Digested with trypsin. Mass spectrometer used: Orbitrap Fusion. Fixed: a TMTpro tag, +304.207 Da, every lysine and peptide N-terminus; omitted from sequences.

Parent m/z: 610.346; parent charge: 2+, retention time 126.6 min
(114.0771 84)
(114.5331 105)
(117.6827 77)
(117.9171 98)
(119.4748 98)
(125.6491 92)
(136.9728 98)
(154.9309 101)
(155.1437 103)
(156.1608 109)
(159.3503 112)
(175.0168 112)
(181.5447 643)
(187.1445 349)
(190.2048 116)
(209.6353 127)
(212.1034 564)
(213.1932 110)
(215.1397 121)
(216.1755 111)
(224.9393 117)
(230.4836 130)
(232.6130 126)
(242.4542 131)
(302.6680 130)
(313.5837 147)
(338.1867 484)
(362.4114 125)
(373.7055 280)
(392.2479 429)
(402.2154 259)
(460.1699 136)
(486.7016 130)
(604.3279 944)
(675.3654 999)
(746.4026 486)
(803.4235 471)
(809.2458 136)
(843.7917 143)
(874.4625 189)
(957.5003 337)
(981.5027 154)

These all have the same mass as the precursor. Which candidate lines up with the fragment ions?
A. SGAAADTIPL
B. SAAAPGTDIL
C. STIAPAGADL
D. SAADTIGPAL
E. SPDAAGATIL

(E)

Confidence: 99%
Matched peaks:
| m/z | ion |
|---|---|
| 392.2479 | b1 |
| 604.3279 | b3 |
| 675.3654 | b4 |
| 746.4026 | b5 |
| 803.4235 | b6 |
| 874.4625 | b7 |
| 957.5003 | b8-H2O |